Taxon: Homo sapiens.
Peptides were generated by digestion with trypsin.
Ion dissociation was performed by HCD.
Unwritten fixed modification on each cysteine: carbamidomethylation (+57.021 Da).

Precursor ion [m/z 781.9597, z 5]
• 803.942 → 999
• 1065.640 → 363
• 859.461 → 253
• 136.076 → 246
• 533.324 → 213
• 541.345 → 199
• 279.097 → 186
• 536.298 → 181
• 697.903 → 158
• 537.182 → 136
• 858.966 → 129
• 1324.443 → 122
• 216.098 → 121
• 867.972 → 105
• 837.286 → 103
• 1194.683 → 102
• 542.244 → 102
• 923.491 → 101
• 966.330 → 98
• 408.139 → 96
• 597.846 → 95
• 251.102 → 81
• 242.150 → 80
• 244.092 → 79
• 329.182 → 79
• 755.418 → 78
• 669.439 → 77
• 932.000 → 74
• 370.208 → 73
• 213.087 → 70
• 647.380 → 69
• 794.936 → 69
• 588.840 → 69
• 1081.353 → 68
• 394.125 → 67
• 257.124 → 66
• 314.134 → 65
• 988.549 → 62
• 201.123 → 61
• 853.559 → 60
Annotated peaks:
541.345: y5+
669.439: y6+
853.559: y8+
1065.640: y10+
533.324: y10++
1194.683: y11+
597.846: y11++
647.380: y12++
697.903: y13++
755.418: y14++
803.942: y15++
536.298: y15+++
867.972: y16++
932.000: y17++
988.549: y18++
279.097: b2+
408.139: b3+
537.182: b4+
837.286: b8+
966.330: b9+
1081.353: b10+
1324.443: b12+
588.840: y11-H2O++
794.936: y15-H2O++
858.966: y16-H2O++
859.461: y16-NH3++
923.491: y17-NH3++
251.102: a2+
201.123: int(LS)
213.087: int(PD)
216.098: int(SQ)
242.150: int(QL)
244.092: int(DQ)
257.124: int(QQ)
314.134: int(PDT)
329.182: int(LSQ)
370.208: int(QLQ)
394.125: int(DYD)
542.244: int(PDTVE)
136.076: imm Y
Suggested sequence: YDEEGGGEEDQDYDLSQLQQPDTVEPDAIKPVGIR (almost certain, 99%)
Chemical formula: C166H253N43O66 | Monoisotopic mass: 3904.7763 Da | Error: -3.6 ppm | From protein: Cadherin-2 (CDH2, P19022) | Residues: 773-807 | Taxon: Homo sapiens | Observed mass: 3904.762 Da